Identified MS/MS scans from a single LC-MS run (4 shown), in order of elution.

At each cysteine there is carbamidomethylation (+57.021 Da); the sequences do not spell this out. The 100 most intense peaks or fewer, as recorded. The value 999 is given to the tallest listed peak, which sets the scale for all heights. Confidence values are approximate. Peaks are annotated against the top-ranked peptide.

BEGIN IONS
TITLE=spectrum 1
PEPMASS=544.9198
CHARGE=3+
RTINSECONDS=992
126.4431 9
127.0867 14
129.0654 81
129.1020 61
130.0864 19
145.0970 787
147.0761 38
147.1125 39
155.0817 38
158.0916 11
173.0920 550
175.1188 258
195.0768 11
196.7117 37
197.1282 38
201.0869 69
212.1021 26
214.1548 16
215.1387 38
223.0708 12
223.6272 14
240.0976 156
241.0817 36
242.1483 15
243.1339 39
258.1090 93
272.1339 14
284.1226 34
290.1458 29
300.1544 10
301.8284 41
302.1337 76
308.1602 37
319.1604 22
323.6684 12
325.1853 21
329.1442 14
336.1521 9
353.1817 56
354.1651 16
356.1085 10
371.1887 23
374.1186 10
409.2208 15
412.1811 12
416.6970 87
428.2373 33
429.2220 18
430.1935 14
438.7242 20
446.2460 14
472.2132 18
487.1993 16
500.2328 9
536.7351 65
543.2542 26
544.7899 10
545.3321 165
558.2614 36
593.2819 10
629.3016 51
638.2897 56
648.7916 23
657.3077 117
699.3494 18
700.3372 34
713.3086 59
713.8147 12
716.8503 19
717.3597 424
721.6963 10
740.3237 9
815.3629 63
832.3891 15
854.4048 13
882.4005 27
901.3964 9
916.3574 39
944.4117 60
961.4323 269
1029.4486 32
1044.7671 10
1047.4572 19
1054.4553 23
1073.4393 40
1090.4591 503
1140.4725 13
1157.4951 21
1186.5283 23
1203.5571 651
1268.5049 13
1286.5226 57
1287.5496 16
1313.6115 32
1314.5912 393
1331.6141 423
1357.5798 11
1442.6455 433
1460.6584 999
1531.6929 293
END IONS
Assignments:
- y(1), 175.1188
- y(2), 290.1458
- y(3), 446.2460
- y(3)(2+), 223.6272
- y(5)(2+), 323.6684
- y(6), 717.3597
- y(7), 832.3891
- y(7)(2+), 416.6970
- y(8), 961.4323
- y(10), 1203.5571
- y(11), 1331.6141
- y(12), 1460.6584
- y(13), 1531.6929
- b(2), 173.0920
- b(3), 302.1337
- b(4), 430.1935
- y(1)-NH3, 158.0916
- y(2)-H2O, 272.1339
- y(3)-H2O, 428.2373
- y(3)-NH3, 429.2220
- y(4)-NH3, 558.2614
- y(5)-NH3, 629.3016
- y(6)-H2O, 699.3494
- y(6)-NH3, 700.3372
- y(7)-NH3, 815.3629
- y(8)-NH3, 944.4117
- y(8)-H2O(2+), 472.2132
- y(9)-NH3, 1073.4393
- y(9)-H2O(2+), 536.7351
- y(10)-NH3, 1186.5283
- y(10)-H2O(2+), 593.2819
- y(11)-H2O, 1313.6115
- y(11)-NH3, 1314.5912
- y(11)-H2O(2+), 657.3077
- y(12)-H2O, 1442.6455
- b(2)-H2O, 155.0817
- b(3)-H2O, 284.1226
- b(4)-H2O, 412.1811
- a(2), 145.0970
- int AE, 201.0869
- int QL-CO, 214.1548
- int LE-CO, 215.1387
- int EQ-H2O, 240.0976
- int QL, 242.1483
- int LE, 243.1339
- int EQ, 258.1090
- int AEQ, 329.1442
- int EQL-H2O, 353.1817
- int EED-H2O, 356.1085
- int EQL, 371.1887
- int EED, 374.1186
- int LEED, 487.1993
- int EQLE, 500.2328
Sequence: TAEQLEEDAAERDR (secure, 99%)

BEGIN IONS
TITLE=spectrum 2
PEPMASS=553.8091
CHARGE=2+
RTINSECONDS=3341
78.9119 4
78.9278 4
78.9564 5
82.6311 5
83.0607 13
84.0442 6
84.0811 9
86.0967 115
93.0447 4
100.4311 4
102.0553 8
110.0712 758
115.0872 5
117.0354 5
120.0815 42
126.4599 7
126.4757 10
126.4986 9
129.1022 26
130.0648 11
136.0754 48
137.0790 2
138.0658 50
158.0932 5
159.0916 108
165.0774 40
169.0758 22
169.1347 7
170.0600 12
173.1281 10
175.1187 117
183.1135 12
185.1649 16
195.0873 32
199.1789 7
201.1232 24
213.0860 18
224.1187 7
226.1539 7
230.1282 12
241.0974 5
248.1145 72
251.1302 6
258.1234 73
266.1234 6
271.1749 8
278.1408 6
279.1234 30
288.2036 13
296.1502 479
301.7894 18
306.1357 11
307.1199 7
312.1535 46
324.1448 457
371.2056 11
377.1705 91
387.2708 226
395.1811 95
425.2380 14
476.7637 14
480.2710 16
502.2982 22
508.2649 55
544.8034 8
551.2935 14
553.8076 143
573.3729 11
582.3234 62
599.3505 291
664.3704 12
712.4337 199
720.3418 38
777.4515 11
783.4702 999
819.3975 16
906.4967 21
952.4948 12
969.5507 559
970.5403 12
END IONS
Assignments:
- y(1), 175.1187
- y(2), 288.2036
- y(3), 387.2708
- y(4), 502.2982
- y(5), 599.3505
- y(6), 712.4337
- y(7), 783.4702
- y(8), 969.5507
- b(2), 324.1448
- b(3), 395.1811
- b(4), 508.2649
- b(6), 720.3418
- y(1)-NH3, 158.0932
- y(2)-NH3, 271.1749
- y(5)-NH3, 582.3234
- y(8)-NH3(2+), 476.7637
- b(2)-H2O, 306.1357
- b(3)-H2O, 377.1705
- a(2), 296.1502
- a(4), 480.2710
- precursor-H2O(2+), 544.8034
- precursor(2+), 553.8076
- int PD, 213.0860
- int WA-CO, 230.1282
- int WA, 258.1234
- int PDV, 312.1535
- int WAL, 371.2056
- int LPDV, 425.2380
- immonium L/I, 86.0967
- immonium H, 110.0712
- immonium W, 159.0916
Sequence: HWALPDVLR (secure, 99%)

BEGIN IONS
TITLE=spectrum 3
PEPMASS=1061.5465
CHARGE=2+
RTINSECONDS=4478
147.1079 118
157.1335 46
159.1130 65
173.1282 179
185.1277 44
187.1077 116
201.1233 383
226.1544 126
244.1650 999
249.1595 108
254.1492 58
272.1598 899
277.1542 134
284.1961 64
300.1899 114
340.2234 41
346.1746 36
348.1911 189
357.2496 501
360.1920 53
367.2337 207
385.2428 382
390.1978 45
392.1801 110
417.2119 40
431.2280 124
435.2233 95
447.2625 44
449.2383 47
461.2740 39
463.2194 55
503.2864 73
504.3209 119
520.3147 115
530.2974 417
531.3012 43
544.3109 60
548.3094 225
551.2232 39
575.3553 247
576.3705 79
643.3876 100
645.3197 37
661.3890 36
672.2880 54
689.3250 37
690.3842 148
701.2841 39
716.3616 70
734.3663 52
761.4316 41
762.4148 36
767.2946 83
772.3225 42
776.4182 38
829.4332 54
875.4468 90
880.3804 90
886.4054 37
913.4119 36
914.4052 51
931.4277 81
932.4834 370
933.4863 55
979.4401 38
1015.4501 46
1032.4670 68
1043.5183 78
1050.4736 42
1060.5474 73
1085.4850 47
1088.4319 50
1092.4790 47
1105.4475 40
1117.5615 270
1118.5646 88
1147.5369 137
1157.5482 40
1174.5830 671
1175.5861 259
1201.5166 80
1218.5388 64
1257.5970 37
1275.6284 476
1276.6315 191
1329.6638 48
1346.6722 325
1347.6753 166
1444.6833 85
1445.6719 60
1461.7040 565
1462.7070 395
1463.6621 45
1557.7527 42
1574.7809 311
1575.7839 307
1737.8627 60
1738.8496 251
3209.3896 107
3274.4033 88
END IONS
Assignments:
- y(2), 244.1650
- y(3), 357.2496
- y(4), 504.3209
- y(5), 575.3553
- y(6), 690.3842
- y(7), 761.4316
- y(9), 932.4834
- y(11), 1117.5615
- y(12), 1174.5830
- y(13), 1275.6284
- y(14), 1346.6722
- y(15), 1461.7040
- y(16), 1574.7809
- y(17), 1737.8627
- b(2), 201.1233
- b(3), 272.1598
- b(4), 385.2428
- b(5), 548.3094
- b(6), 661.3890
- b(7), 776.4182
- y(2)-H2O, 226.1544
- y(3)-NH3, 340.2234
- y(10)-NH3, 1043.5183
- y(12)-NH3, 1157.5482
- y(14)-NH3, 1329.6638
- y(15)-NH3, 1444.6833
- y(16)-NH3, 1557.7527
- b(3)-H2O, 254.1492
- b(4)-H2O, 367.2337
- b(5)-H2O, 530.2974
- b(6)-H2O, 643.3876
- b(8)-H2O, 829.4332
- a(2), 173.1282
- a(5), 520.3147
- int AL-CO, 157.1335
- int AL, 185.1277
- int LY-CO, 249.1595
- int LY, 277.1542
- int VAL, 284.1961
- int ALY, 348.1911
- int YID, 392.1801
- int VALY, 447.2625
- int ALYI, 461.2740
- int YIDA, 463.2194
- b(5)-H2O iso1, 531.3012
- y(9) iso1, 933.4863
- y(11) iso1, 1118.5646
- y(12) iso1, 1175.5861
- y(13) iso1, 1276.6315
- y(14) iso1, 1347.6753
- y(15) iso1, 1462.7070
- y(16) iso1, 1575.7839
Sequence: TVALYIDATGGQGNADAFLPK (secure, 99%)
Further peaks fit a co-eluting peptide: SVLIGNGLTDPLTQYEHYRPM[Oxidation]ACGEGGYPAVLSESECR, 4+, precursor 1061.49. Ions: b(2) 187.1077, b(3) 300.1899, y(4) 551.2232, y(6) 767.2946, y(7) 880.3804, y(10) 1147.5369

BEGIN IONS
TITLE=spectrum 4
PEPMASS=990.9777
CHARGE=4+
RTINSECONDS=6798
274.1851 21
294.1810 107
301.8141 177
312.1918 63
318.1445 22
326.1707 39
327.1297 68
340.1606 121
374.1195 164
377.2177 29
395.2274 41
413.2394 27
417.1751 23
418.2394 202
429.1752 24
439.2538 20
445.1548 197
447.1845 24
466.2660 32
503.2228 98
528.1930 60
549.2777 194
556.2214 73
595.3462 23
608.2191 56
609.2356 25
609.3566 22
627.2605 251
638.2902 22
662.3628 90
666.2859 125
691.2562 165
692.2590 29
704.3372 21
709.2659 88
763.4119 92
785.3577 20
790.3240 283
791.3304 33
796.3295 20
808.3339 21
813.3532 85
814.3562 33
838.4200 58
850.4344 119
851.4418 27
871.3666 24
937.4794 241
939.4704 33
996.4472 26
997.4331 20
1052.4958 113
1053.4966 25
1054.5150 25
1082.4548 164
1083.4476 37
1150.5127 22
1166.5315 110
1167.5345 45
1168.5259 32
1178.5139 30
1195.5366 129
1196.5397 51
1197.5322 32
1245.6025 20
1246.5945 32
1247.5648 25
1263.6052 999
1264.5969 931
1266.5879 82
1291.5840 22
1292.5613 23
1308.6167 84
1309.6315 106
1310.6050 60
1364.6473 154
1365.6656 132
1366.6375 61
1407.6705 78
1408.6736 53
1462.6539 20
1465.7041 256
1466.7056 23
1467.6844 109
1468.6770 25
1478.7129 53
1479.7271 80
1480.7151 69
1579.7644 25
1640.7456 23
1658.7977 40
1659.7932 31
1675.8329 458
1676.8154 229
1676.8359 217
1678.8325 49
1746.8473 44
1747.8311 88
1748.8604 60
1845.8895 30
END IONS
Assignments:
- y(2), 274.1851
- y(4), 418.2394
- y(5), 549.2777
- y(6), 662.3628
- y(7), 763.4119
- y(8), 850.4344
- y(9), 937.4794
- y(10), 1052.4958
- y(11), 1166.5315
- y(12), 1263.6052
- y(13), 1364.6473
- y(14), 1465.7041
- y(16), 1675.8329
- y(16)(2+), 838.4200
- y(17), 1746.8473
- b(3), 374.1195
- b(4), 445.1548
- b(5), 608.2191
- b(6), 709.2659
- b(7), 808.3339
- y(12)-H2O, 1245.6025
- y(16)-NH3, 1658.7977
- b(6)-H2O, 691.2562
- b(7)-H2O, 790.3240
- b(11)-H2O, 1292.5613
- int PIT-H2O, 294.1810
- int PIT, 312.1918
- int PDL, 326.1707
- int PND, 327.1297
- int PNQ, 340.1606
- int PITT, 413.2394
- int FGPD, 417.1751
- int PDLI, 439.2538
- int PNQY, 503.2228
- int PDLIVA, 609.3566
- int PNQYY, 666.2859
- int PNQYYF, 813.3532
- b(6)-H2O iso1, 692.2590
- b(7)-H2O iso1, 791.3304
- int PNQYYF iso1, 814.3562
- y(8) iso1, 851.4418
- y(10) iso1, 1053.4966
- y(11) iso1, 1167.5345
- y(14) iso1, 1466.7056
- y(16)-NH3 iso1, 1659.7932
- y(16) iso1, 1676.8359
Sequence: DEEAYTVPNQYYFGPDLIVAPITTPNDSSTLMGSVR (secure, 99%)

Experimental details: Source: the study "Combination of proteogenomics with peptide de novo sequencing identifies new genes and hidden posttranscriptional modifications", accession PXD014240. Material from Sordaria macrospora was analysed. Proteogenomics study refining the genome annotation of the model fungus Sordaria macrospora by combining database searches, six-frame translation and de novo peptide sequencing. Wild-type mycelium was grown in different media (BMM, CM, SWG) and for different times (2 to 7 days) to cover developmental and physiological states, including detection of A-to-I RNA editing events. The sample: strain: R19027 (wild type); genotype: wild type; genome: PRJNA391581; material: mycelium; time: 7 days; medium: BMM liquid medium; method: trypsin digestion, pH 8. Proteins were digested with trypsin.